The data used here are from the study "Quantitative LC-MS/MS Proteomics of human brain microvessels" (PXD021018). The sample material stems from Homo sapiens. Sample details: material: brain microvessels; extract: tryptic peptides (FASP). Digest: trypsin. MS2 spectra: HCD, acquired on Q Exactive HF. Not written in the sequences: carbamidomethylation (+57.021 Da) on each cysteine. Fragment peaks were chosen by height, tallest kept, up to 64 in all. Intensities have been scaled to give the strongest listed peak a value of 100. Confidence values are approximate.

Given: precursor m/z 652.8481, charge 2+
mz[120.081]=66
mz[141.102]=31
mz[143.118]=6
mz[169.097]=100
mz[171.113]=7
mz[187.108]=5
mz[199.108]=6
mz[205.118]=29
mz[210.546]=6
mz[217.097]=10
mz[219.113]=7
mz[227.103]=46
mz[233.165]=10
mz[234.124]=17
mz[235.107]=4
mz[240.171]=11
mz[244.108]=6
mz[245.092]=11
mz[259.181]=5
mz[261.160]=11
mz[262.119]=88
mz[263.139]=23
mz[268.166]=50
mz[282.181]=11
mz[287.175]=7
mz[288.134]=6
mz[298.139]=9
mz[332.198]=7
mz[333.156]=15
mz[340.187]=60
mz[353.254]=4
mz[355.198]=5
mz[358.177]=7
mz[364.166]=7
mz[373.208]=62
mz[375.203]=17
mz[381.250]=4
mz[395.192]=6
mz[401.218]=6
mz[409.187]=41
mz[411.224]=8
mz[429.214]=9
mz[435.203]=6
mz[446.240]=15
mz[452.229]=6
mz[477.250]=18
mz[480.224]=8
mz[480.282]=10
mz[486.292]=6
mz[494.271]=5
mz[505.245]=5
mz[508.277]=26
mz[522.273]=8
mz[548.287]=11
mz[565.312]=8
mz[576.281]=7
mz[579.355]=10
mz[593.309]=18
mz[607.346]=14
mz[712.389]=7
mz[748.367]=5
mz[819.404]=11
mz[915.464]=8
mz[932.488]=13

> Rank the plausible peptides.
FNFLAPELPAVS (prob. 0.99)

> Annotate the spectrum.
120.081 = imm. F, 187.108 = y2-H2O, 205.118 = y2, 234.124 = a2, 244.108 = b2-H2O, 245.092 = b2-NH3, 262.119 = b2, 268.166 = internal PAV, 282.181 = internal LAP, 298.139 = internal APE, 332.198 = internal FLA, 340.187 = internal PEL, 355.198 = y4-H2O, 373.208 = y4, 375.203 = internal NFL, 381.250 = internal LPAV, 409.187 = b3, 411.224 = internal LAPE, 446.240 = internal NFLA, 486.292 = y5, 505.245 = b4-NH3, 508.277 = internal PELPA, 522.273 = b4, 565.312 = a5, 576.281 = b5-NH3, 593.309 = b5, 607.346 = internal PELPAV, 712.389 = y7, 819.404 = b7, 915.464 = b8-NH3, 932.488 = b8

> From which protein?
Trifunctional enzyme subunit beta, mitochondrial (HADHB, P55084), residues 204 to 215.

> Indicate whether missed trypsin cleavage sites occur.
None were missed.